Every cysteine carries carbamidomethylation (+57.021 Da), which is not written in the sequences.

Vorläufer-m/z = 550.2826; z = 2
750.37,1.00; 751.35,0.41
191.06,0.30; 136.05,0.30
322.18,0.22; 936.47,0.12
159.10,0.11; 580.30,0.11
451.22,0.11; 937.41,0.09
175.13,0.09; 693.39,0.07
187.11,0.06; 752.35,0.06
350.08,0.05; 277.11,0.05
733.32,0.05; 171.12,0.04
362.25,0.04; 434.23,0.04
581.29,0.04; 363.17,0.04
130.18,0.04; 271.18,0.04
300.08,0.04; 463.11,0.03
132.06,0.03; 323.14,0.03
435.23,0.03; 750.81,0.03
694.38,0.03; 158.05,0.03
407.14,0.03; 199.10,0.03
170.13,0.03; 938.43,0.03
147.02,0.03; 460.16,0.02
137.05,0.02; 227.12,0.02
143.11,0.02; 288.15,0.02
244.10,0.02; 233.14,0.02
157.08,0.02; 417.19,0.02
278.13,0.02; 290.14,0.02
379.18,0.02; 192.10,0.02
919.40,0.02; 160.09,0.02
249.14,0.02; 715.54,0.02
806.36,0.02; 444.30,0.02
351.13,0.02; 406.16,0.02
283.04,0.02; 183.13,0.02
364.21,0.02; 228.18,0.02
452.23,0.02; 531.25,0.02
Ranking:
1) YWGLEYLR: 99%
PTMs: none | Monoisotopic mass: 1098.5498 Da | Error: +0.7 ppm | Explained intensity: 53% | Bonds covered: 7 of 7 | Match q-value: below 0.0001 | Taxon: Trichodesmium erythraeum | Observed mass: 1098.551 Da | Residues the ladder does not order: none
Matched peaks:
175.13,y1
288.15,y2
451.22,y3
580.30,y4
693.39,y5
750.37,y6
936.47,y7
350.08,b2
407.14,b3
157.08,y1-18
158.05,y1-17
271.18,y2-17
434.23,y3-17
733.32,y6-17
322.18,a2
379.18,a3
159.10,Imm-W
351.13,b2 M+1
452.23,y3 M+1
581.29,y4 M+1
694.38,y5 M+1
937.41,y7 M+1

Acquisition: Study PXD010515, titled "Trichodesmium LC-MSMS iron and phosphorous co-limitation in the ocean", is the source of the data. Sample: Trichodesmium erythraeum IMS101. Conditions of this sample: strain: IMS101. Protease used: trypsin. MS/MS acquired on Orbitrap Fusion. MS2 resolution: low (0.5 m/z tolerance).